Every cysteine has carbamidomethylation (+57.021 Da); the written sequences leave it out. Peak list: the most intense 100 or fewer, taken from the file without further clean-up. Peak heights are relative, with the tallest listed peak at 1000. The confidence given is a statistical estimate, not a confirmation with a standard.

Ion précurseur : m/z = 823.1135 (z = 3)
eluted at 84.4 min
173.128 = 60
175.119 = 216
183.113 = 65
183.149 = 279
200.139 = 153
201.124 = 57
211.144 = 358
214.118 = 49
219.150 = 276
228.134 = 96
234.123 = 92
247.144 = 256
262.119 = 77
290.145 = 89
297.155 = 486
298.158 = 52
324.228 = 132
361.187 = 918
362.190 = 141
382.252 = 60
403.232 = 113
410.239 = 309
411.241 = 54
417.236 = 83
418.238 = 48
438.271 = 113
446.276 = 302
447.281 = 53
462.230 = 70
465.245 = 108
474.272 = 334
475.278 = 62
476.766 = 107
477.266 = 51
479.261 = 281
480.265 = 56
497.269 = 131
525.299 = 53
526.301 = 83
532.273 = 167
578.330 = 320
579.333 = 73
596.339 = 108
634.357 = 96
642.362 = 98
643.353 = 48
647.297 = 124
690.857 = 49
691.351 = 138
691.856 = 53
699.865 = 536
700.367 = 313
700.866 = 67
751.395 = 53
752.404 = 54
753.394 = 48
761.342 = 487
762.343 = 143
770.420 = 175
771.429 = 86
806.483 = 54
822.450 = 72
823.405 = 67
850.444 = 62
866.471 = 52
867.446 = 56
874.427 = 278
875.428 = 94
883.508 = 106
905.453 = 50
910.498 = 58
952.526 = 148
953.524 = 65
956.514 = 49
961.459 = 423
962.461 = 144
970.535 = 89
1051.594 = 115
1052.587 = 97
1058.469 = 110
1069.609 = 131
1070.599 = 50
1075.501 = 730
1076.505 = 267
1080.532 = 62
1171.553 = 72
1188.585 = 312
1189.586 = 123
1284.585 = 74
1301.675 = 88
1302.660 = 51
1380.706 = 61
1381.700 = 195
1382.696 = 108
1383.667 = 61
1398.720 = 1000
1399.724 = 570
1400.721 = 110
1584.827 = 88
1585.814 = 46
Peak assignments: 173.128: int(IS-CO) | 175.119: y1 | 183.113: int(IS-H2O) | 183.149: int(IP-CO) | 200.139: int(NI-CO) | 201.124: int(IS) | 211.144: int(IP) | 214.118: int(VN) | 219.150: a2 | 228.134: int(NI) | 247.144: b2 | 290.145: y2 | 297.155: int(PAQ) | 298.158: int(PAQ) isotope | 324.228: int(PLL) | 361.187: b3 | 362.190: b3 isotope | 403.232: y3 | 410.239: int(IPAQ) | 411.241: int(IPAQ) isotope | 438.271: int(PLLN) | 446.276: a4 | 447.281: a4 isotope | 474.272: b4 | 475.278: b4 isotope | 497.269: int(PAQIS) | 532.273: y4 | 596.339: int(PAQISV) | 642.362: b6 | 647.297: y5 | 690.857: y12-H2O 2+ | 691.351: y12-NH3 2+ | 691.856: y12-NH3 2+ isotope | 699.865: y12 2+ | 700.367: y12 2+ isotope | 700.866: y12 2+ 2nd isotope | 752.404: b7-H2O | 753.394: b7-NH3 | 761.342: y6 | 762.343: y6 isotope | 770.420: b7 | 771.429: b7 isotope | 866.471: b8-NH3 | 874.427: y7 | 875.428: y7 isotope | 883.508: b8 | 952.526: b9-H2O | 953.524: b9-H2O isotope | 961.459: y8 | 962.461: y8 isotope | 970.535: b9 | 1051.594: b10-H2O | 1058.469: y9-NH3 | 1069.609: b10 | 1075.501: y9 | 1076.505: y9 isotope | 1171.553: y10-NH3 | 1188.585: y10 | 1189.586: y10 isotope | 1301.675: y11 | 1380.706: y12-H2O | 1381.700: y12-NH3 | 1382.696: y12-NH3 isotope | 1398.720: y12 | 1399.724: y12 isotope | 1400.721: y12 2nd isotope | 1584.827: y14
Interpretation: FVNIPAQISVPLLNSLNDEIDR (prob. 99%)
Modified residues: none
Theoretical neutral mass: 2466.3118 Da
Precursor error: +2.8 ppm
Share of listed intensity explained: 83%
Bond coverage: 19 of 21
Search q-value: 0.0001
Measured neutral mass: 2466.319 Da
Order not fixed by the main ion series: F1-V2, P5-A6

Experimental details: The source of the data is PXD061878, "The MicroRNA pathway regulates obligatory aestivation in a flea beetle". The sample under study is from Psylliodes chrysocephalus. Sample details: material: whole body, adult females (pool of 4). Enzymatic digestion was performed using trypsin. Fragmentation: HCD; instrument: Q Exactive.